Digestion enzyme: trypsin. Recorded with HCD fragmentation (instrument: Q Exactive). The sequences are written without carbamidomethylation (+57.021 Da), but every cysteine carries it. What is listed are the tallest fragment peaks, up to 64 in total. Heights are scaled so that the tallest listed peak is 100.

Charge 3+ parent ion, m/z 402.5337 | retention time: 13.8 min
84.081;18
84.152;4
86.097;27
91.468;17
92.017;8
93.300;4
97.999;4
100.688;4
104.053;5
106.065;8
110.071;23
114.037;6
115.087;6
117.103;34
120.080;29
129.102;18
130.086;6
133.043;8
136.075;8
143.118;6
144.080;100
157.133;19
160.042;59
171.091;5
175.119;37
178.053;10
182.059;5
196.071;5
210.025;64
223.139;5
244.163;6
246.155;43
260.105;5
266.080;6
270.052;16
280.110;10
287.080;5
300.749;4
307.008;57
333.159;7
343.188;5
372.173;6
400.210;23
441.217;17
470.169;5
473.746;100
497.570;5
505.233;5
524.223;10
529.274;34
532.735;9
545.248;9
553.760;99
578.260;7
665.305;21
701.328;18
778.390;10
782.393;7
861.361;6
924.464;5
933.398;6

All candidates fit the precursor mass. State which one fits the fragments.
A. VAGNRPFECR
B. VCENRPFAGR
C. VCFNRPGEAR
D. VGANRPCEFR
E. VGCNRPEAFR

C, VCFNRPGEAR. b and y ions matched: 2 for A, 4 for B, 8 for C, 2 for D and 2 for E.

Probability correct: 99%
Fragment matches:
175.119	y1
246.155	y2
529.274	y5
343.188	y6 2+
400.210	y7 2+
473.746	y8 2+
553.760	y9 2+
260.105	b2
782.393	y7-NH3
545.248	y9-NH3 2+
120.080	F immonium
133.043	C(cam) immonium